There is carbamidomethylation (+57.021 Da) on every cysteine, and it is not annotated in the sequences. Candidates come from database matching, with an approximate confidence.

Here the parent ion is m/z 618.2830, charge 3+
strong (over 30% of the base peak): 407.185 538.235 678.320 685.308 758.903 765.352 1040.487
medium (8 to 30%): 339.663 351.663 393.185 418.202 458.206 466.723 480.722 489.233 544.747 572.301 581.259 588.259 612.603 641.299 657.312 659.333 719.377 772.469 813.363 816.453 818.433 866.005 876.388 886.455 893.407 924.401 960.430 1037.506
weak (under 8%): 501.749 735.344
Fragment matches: y4 at 418.20; y5 at 581.26; y6 at 678.32; y6²⁺ at 339.66; y7 at 765.35; y8 at 893.41; y9 at 1040.49; b4 at 538.24; b5 at 685.31; b6 at 813.36; b6²⁺ at 407.19; b7 at 960.43; b7²⁺ at 480.72; b8²⁺ at 544.75; b9²⁺ at 588.26; y8-NH3 at 876.39; a5 at 657.31; parent-NH3³⁺ at 612.60
Best hit: (fo)-TDRHFQFQSPYEGGR
Match confidence: 0.90
Not ruled out: nothing close
Modified residues: formylation on the N-terminus; Theoretical neutral mass: 1851.8289 Da; Backbone bonds with an ion: 8 of 14; Protein match: Oleosin 21.2 kDa (At5g40420, Q39165); Protein's organism: Arabidopsis thaliana; Order not fixed by the main ion series: T1-H4, E12-R15

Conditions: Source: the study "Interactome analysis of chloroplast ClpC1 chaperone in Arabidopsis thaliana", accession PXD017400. Sample from Arabidopsis thaliana. Experimental condition: material: rosette leaf, StrepTactin affinity eluate. The proteins had been digested by trypsin. Analysis was carried out on Q Exactive.